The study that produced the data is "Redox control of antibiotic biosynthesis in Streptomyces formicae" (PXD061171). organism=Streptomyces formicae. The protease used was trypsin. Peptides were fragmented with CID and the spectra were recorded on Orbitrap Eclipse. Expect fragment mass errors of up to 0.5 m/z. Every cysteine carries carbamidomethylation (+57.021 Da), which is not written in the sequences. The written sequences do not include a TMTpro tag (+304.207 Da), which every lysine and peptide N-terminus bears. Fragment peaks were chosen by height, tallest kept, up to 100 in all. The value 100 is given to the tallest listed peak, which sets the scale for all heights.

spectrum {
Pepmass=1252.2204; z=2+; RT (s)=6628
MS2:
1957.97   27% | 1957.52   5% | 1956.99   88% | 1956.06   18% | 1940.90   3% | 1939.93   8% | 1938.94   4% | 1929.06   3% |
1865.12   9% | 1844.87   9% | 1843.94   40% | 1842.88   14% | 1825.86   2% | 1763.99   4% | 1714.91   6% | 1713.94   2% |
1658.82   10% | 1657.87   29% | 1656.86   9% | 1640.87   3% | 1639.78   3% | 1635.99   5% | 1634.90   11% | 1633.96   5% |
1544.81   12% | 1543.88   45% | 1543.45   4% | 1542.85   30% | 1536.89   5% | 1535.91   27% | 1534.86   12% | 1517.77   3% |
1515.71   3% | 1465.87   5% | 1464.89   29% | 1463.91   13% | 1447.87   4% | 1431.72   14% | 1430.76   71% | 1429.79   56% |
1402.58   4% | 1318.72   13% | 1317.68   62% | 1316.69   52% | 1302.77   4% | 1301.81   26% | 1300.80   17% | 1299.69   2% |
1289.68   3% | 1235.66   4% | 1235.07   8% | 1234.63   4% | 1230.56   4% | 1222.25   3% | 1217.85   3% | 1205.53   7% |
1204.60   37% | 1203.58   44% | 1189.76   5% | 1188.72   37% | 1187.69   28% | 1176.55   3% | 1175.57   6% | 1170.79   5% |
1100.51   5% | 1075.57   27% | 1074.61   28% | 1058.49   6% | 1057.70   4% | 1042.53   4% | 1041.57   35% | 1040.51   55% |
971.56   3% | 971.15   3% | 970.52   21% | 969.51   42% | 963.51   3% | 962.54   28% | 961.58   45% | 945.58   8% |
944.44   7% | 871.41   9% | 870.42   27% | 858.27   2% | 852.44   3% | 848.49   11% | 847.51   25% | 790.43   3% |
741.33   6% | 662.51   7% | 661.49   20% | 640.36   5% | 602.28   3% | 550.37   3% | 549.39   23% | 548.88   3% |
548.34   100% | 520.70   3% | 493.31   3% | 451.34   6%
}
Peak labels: [(451.34, "y1"), (493.31, "b2"), (548.34, "y2"), (640.36, "b3"), (661.49, "y3"), (662.51, "y3 isotope"), (741.33, "b4"), (790.43, "y4"), (847.51, "y5"), (848.49, "y5 isotope"), (852.44, "b5-H2O"), (870.42, "b5"), (871.41, "b5 isotope"), (944.44, "y6-NH3"), (961.58, "y6"), (962.54, "y6 isotope"), (969.51, "b6"), (970.52, "b6 isotope"), (1040.51, "b7"), (1041.57, "b7 isotope"), (1074.61, "y7"), (1175.57, "a8"), (1187.69, "y8"), (1203.58, "b8"), (1204.60, "b8 isotope"), (1299.69, "b9-NH3"), (1300.80, "y9"), (1316.69, "b9"), (1429.79, "b10"), (1463.91, "y10"), (1517.77, "y11-NH3"), (1534.86, "y11"), (1542.85, "b11"), (1633.96, "y12"), (1639.78, "b12-NH3"), (1640.87, "b12-NH3 isotope"), (1656.86, "b12"), (1713.94, "b13"), (1825.86, "b14-NH3"), (1842.88, "b14"), (1938.94, "b15-NH3"), (1956.06, "b15")]
Peptide candidates: {"STFTEVAYLLINGELPK": 0.99}
PTMs: only the fixed ones | Formula: C104[13C]14H189N21[15N]4O33 | Intensity explained: 52% | Backbone bonds with an ion: 15 of 16 | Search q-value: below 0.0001 | Protein match: Citrate synthase (KY5_2891c, A0A291Q874) | Residues: 84-100 | Residues the ladder does not order: S1-T2